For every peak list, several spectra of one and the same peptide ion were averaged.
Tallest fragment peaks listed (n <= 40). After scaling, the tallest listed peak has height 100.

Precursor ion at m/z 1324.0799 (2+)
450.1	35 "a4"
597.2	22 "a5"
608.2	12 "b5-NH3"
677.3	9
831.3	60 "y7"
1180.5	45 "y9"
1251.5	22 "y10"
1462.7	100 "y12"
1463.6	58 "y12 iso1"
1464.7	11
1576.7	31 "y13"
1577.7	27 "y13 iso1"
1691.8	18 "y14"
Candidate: TNDFFPYADNPNAYWTGYFTSR
Certainty: fairly high
Mods: none
Molecular formula: C124H159N29O37
Matched intensity: 96%
Cleavages seen: 6 of 21

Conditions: This sample is of Zea mays origin. Fragmentation method: HCD. Low-resolution MS/MS; allow 0.5 m/z on fragment masses.